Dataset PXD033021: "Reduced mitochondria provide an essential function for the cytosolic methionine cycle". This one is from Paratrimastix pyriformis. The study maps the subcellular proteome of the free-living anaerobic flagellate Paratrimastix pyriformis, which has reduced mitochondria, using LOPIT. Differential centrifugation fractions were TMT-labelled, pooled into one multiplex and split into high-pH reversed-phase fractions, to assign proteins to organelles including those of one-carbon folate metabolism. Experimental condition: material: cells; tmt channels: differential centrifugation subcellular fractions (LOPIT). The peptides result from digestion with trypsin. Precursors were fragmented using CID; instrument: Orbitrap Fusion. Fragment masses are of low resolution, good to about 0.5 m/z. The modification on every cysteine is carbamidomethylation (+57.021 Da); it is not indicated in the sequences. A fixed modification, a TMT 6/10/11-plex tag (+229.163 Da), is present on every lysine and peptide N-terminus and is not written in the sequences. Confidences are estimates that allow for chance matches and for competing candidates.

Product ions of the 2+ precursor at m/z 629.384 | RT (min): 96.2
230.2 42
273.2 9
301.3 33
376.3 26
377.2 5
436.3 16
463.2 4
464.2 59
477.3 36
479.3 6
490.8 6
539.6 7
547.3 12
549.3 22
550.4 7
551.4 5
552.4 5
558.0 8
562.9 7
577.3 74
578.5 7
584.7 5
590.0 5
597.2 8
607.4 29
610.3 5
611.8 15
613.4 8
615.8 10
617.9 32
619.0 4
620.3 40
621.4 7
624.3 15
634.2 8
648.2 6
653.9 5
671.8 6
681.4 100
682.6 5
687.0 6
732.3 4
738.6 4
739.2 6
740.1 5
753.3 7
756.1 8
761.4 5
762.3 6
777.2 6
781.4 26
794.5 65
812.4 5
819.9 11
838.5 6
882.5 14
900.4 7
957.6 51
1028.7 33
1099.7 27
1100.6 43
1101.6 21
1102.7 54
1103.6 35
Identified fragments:
273.2,a1
301.3,b1
376.3,y1
377.2,y1 13C
436.3,a2
464.2,b2
477.3,y2
479.3,y6^2+
549.3,a3
577.3,b3
578.5,b3 13C
607.4,y3-NH3
620.3,p-H2O^2+
624.3,y3
634.2,b4
681.4,y4
781.4,b5
794.5,y5
882.5,b6
957.6,y6
Matches: {"AYLGFTK": "very strong"}
PTMs: only the fixed ones; Theoretical neutral mass: 1256.7535 Da; Intensity explained: 55%; Source protein: MYND-type domain-containing protein (PAPYR_397, A0ABQ8UVL0); Location: 92-98; Protein's organism: Paratrimastix pyriformis; Order taken from the database: none